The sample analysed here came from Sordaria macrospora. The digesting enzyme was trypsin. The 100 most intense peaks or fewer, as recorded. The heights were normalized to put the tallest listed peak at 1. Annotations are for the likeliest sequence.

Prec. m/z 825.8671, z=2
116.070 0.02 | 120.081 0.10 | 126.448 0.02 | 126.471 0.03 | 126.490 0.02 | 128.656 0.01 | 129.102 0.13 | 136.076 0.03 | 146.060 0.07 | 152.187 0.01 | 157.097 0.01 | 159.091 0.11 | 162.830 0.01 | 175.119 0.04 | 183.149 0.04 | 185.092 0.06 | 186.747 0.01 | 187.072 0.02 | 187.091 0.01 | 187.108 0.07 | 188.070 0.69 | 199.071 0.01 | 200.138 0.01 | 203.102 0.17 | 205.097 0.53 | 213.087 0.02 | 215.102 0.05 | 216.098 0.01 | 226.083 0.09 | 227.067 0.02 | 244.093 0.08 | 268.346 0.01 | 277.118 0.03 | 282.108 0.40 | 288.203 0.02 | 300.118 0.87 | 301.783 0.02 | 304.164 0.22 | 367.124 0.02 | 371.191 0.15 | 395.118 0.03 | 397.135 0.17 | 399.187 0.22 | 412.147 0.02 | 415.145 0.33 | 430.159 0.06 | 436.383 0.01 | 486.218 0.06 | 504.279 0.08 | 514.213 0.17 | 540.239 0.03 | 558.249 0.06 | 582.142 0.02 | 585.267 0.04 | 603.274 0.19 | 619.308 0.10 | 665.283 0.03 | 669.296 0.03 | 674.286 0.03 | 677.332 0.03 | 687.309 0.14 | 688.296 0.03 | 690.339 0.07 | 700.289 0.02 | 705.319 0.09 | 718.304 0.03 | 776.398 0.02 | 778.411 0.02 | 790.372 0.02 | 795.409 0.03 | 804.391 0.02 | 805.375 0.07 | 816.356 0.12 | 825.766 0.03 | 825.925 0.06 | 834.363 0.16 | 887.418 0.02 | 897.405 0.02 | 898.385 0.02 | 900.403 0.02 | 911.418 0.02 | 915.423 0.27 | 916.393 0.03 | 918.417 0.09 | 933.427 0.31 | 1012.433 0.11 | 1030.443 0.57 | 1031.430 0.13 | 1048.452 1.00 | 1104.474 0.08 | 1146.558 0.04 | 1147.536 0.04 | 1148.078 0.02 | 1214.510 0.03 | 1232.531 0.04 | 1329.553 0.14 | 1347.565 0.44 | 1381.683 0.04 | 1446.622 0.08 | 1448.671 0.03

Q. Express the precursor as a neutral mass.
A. First m/z − 1.00728, then × 2: 1649.720 Da.

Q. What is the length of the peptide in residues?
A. 14 residues.

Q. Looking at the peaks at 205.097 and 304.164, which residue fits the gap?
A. The difference is 99.067, which corresponds to valine (V), residue mass 99.068.

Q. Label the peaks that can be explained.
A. 205.10 = y1 +W; 304.16 = y2 +V; 603.27 = y5 +PSD; 718.30 = y6 +D; 244.09 = b2 +EN; 430.16 = b4 +GE; 558.25 = b5 +K; 705.32 = b6 +F; 834.36 = b7 +E; 933.43 = b8 +V; 1048.45 = b9 +D; 1232.53 = b11 +PS; 1347.57 = b12 +D; 674.29 = b12++; 1446.62 = b13 +V; 585.27 = y5-H2O; 700.29 = y6-H2O; 226.08 = b2-H2O; 227.07 = b2-NH3; 412.15 = b4-H2O; 540.24 = b5-H2O; 687.31 = b6-H2O; 688.30 = b6-NH3; 816.36 = b7-H2O; 915.42 = b8-H2O; 916.39 = b8-NH3; 1030.44 = b9-H2O; 1031.43 = b9-NH3; 1214.51 = b11-H2O; 1329.55 = b12-H2O; 665.28 = b12-H2O++; 216.10 = a2; 157.10 = internal PS-CO; 185.09 = internal PS; 187.07 = internal GE; 187.11 = internal VD-CO; 213.09 = internal DP; 215.10 = internal VD; 277.12 = internal FE; 282.11 = internal DPS-H2O; 300.12 = internal DPS; 399.19 = internal VDPS; 415.15 = internal DPSD; 504.28 = internal KFEV; 120.08 = imm. F; 159.09 = imm. W

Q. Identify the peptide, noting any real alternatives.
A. ENGEKFEVDPSDVW
Conf.: 0.99
Competing matches: none found